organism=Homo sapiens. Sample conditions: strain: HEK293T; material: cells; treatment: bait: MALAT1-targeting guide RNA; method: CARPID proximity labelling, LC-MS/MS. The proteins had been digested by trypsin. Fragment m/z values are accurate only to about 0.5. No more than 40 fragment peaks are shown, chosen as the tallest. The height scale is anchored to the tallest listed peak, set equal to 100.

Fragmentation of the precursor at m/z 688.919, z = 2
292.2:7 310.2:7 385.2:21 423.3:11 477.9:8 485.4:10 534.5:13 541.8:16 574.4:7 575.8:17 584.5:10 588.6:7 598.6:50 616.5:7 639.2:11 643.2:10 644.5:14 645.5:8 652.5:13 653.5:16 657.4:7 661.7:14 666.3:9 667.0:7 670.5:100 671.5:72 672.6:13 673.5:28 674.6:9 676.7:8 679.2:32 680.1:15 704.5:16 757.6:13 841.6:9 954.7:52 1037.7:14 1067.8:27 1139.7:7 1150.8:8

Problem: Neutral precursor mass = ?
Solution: It comes to 1375.823 Da, via (m/z − 1.00728) × 2.

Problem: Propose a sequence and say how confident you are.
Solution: LILPHVPAILQY
Probability: 99%

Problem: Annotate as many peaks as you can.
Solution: 292.2 -> y2-H2O, 310.2 -> y2, 423.3 -> y3, 477.9 -> b9²⁺, 534.5 -> b10²⁺, 574.4 -> b5, 598.6 -> b11²⁺, 673.5 -> b6, 674.6 -> b6+i, 704.5 -> y6, 841.6 -> b8, 954.7 -> b9, 1037.7 -> y9, 1067.8 -> b10, 1150.8 -> y10

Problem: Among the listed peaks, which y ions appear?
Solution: y2, y3, y6, y9 and y10.

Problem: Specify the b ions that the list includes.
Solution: b5, b6, b8, b9, b10 and b11.

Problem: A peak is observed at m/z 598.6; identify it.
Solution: The peak at m/z 598.6 is b11²⁺: the first 11 residues (LILPHVPAILQ), charge 2+.

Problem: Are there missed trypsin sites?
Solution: There are none.